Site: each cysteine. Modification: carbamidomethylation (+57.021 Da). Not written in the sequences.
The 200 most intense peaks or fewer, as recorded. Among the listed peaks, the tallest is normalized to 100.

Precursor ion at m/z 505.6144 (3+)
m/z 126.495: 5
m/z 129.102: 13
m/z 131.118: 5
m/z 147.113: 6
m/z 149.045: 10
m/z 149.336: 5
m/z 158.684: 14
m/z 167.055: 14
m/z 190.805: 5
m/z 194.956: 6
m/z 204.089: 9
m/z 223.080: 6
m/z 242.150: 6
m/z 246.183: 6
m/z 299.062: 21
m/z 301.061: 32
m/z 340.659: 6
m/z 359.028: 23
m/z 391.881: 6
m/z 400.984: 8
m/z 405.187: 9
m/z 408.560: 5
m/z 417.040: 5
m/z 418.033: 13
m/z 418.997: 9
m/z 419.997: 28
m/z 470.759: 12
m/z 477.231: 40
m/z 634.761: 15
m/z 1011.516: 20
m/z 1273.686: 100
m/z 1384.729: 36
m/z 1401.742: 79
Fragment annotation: [(147.113, "y1"), (246.183, "y2"), (1273.686, "y11"), (1401.742, "y12"), (242.150, "b2"), (129.102, "y1-18"), (1384.729, "y12-17")]
Peptide candidates:
1. IQQQQRETSAVVK, strong
Mods: none; Calculated mass: 1513.8213 Da; Mass error: +0.1 ppm; Species: Escherichia coli; Measured neutral mass: 1513.821 Da; Residues whose order the peaks leave open: Q3-V11

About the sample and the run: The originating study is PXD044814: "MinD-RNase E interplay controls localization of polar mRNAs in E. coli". Taxonomy: Escherichia coli. The sample: strain: chi1488 (minicell-producing); material: minicells (cell poles); extract: anti-GFP pull-down of MS2-GFP-bound RNA, on-bead tryptic digest. For digestion, trypsin was used. Note that the instrument was Q Exactive Plus. Multiply charged fragments may be listed at their singly charged m/z, since the data were charge-deconvoluted.